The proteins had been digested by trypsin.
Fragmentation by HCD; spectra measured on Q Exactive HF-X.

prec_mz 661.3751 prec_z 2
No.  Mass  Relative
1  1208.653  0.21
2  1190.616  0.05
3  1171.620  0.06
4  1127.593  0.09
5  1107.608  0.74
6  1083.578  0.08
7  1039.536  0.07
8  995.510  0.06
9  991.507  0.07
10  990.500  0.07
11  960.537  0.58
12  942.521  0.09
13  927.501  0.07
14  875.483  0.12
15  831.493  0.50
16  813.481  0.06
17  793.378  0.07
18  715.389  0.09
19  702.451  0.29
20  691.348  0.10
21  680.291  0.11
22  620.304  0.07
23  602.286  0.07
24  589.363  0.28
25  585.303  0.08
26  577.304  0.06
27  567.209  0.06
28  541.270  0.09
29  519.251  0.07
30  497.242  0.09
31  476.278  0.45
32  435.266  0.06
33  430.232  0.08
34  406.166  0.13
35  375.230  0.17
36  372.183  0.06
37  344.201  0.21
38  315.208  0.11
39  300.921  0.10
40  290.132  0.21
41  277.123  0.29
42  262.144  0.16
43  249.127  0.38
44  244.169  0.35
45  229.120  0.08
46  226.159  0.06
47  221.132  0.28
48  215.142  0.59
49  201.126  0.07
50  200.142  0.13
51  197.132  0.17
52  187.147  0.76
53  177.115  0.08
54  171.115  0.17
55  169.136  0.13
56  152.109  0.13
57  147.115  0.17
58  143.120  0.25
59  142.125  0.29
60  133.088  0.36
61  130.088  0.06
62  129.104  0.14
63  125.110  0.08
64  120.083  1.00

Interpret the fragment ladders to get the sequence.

Neutral precursor mass: 1320.736 Da, from m/z 661.3751 at charge 2+.

Beginning at water plus a proton (19.018), read the y ions from the C-terminus:
y1 147.115: +128.097 = K
y2 262.144: +115.029 = D
y3 375.230: +113.086 = L/I
y4 476.278: +101.048 = T
y5 589.363: +113.085 = L/I
y6 702.451: +113.088 = L/I
y7 831.493: +129.042 = E
y8 960.537: +129.044 = E
y9 1107.608: +147.071 = F
y10 1208.653: +101.045 = T
Delta mass, final y ion to intact peptide (MH+): 113.09 = L/I

b series from the N-terminal end, starting value H+ (1.007):
b2 215.142: +214.135 = possibly L/I + T
b(n) 620.304: +405.162 = unidentified residues

matched_peptide = LTFEELLTLDK; calculated_mass = 1320.718 Da. Note that the steps do not separate L from I.

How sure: confident
Explained peaks:
- 120.083: imm. F
- 129.104: y1-H2O+
- 130.088: y1-NH3+
- 147.115: y1+
- 187.147: a2+
- 197.132: b2-H2O+
- 201.126: internal-LD-CO
- 215.142: b2+
- 221.132: internal-TF-CO
- 229.120: internal-LD
- 249.127: internal-TF
- 262.144: y2+
- 277.123: internal-FE
- 344.201: b3-H2O+
- 372.183: internal-EEL
- 375.230: y3+
- 406.166: internal-FEE
- 476.278: y4+
- 519.251: internal-FEEL
- 589.363: y5+
- 602.286: b5-H2O+
- 620.304: b5+
- 702.451: y6+
- 813.481: y7-H2O+
- 831.493: y7+
- 942.521: y8-H2O+
- 960.537: y8+
- 1107.608: y9+
- 1208.653: y10+